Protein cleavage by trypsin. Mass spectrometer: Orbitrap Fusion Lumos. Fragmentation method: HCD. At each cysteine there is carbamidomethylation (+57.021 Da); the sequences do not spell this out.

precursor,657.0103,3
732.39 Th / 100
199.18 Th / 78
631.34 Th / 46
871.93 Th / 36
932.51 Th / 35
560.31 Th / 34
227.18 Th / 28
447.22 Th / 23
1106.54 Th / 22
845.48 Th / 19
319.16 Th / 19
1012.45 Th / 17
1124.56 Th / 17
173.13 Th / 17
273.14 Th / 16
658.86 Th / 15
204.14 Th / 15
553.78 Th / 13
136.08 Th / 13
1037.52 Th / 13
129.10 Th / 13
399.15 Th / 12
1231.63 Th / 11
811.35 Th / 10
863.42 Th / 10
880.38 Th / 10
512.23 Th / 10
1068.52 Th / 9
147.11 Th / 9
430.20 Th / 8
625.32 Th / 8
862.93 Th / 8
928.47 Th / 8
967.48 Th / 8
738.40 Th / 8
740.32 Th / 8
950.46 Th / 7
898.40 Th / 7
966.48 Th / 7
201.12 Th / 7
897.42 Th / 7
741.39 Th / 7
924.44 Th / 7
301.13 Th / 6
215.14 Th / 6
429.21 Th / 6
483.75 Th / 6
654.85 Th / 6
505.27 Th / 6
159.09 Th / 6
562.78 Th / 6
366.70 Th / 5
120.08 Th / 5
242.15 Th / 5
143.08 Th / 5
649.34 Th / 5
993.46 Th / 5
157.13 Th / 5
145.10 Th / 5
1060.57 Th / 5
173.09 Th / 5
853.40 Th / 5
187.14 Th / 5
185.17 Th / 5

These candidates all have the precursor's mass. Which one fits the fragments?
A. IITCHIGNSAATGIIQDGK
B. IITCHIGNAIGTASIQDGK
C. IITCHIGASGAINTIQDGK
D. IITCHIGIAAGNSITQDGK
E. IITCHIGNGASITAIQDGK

E

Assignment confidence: near certain, 99%
Fragment assignments:
mz,ion
129.10,y1-H2O
145.10,int(TA-CO)
147.11,y1
173.09,int(TA)
173.13,int(SI-CO)
187.14,int(IT-CO)
199.18,a2
201.12,int(SI)
204.14,y2
215.14,int(IT)
227.18,b2
242.15,int(IQ)
319.16,y3
366.70,y7^2
399.15,int(TCH)
429.21,y4-H2O
430.20,y4-NH3
447.22,y4
483.75,b9^2
512.23,int(ITCH)
553.78,b11-H2O^2
560.31,y5
562.78,b11^2
625.32,b5
631.34,y6
732.39,y7
738.40,b6
741.39,y15^2
845.48,y8
862.93,y17-H2O^2
863.42,y17-NH3^2
871.93,y17^2
928.47,y18^2
932.51,y9
966.48,b9
967.48,b9 isotope
1037.52,b10
1060.57,y11
1106.54,b11-H2O
1124.56,b11
1231.63,y13